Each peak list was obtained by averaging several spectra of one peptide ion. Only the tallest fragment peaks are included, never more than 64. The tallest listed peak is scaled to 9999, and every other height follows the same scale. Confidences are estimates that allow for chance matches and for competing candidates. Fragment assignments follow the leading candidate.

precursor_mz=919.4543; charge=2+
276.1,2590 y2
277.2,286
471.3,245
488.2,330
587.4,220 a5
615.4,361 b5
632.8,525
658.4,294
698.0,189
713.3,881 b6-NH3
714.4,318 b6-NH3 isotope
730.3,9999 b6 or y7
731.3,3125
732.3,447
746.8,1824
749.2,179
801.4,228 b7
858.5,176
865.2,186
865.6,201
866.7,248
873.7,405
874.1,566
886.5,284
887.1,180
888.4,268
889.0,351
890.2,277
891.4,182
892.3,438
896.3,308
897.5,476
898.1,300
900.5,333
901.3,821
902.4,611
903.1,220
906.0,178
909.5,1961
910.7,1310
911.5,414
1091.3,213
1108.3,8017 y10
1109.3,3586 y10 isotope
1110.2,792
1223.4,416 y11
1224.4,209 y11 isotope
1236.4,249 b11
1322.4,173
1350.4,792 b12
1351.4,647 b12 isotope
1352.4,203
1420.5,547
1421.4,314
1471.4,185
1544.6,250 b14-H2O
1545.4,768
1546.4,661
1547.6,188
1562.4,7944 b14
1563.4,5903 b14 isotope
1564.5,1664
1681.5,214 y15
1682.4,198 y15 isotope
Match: RLFVVDAFC(+57.02)GANPDTR
How sure: 0.99
Molecular formula: C80H124N24O24S
Calculated monoisotopic mass: 1836.8941 Da
Backbone bonds with an ion: 7 of 15
Protein match: Phosphoenolpyruvate carboxykinase (ATP) (pckA, P22259)
Residues: 117-132

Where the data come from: The material is from Escherichia coli. Fragment ions were generated by CID. MS2 resolution: low (0.5 m/z tolerance).